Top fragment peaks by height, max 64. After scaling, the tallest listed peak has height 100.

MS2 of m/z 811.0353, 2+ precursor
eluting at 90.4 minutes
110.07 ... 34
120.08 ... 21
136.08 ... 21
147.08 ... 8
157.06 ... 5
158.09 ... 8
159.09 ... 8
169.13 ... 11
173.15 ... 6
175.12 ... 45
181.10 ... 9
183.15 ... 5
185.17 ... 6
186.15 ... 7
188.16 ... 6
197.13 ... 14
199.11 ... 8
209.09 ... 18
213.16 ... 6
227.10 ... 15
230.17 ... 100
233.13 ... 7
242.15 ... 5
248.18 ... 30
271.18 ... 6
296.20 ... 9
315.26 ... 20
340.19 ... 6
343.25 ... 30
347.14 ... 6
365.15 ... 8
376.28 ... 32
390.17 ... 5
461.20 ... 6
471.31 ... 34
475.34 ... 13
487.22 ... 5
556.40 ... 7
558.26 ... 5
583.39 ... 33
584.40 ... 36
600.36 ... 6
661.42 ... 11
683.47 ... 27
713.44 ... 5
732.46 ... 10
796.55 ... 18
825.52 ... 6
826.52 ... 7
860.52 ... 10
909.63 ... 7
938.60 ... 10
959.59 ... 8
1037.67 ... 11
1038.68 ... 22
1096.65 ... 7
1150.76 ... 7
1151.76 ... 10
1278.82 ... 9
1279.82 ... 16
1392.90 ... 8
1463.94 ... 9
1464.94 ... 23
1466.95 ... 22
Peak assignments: 175.12 is y1 +R, 583.39 is y5, 825.52 is y7 +IE, 938.60 is y8 +I, 1037.67 is y9 +V, 1150.76 is y10 +L, 1278.82 is y11 +Q, 343.25 is b1 +[+229.1629]-L, 471.31 is b2 +Q, 584.40 is b3 +L, 683.47 is b4 +V, 796.55 is b5 +I, 909.63 is b6 +I, 1038.68 is b7 +E, 158.09 is y1-NH3, 271.18 is y2-NH3, 315.26 is a1, 556.40 is a3, 296.20 is int PVV, 340.19 is int IEP, 230.17 is intact tag
Plausible peptides:
#1 [+229.1629]-LQLVIIEPVVIR | 99%
Modifications: a TMT 6/10/11-plex tag on the N-terminus
Chemical formula: C74[13C]4H138N17[15N]O18
Calculated mass: 1620.0541 Da
Explained intensity: 48%
Backbone bonds with an ion: 8 of 11
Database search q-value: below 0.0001
Protein match: DNA-directed RNA polymerase subunit beta' (rpoC2, Q31N15)
Location: 828-839
Species: Synechococcus elongatus

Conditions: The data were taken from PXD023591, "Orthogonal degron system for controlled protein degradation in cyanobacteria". Sample: Synechococcus elongatus PCC 7942 = FACHB-805. Recorded for this sample: strain: PCC 7942; method: TMT labelling, nanoLC-MS/MS Q Exactive HF-X, HCD DDA; mixed conditions: uninduced, 2 h induced, 4 h induced degron system (3 replicates each). The peptides result from digestion with trypsin.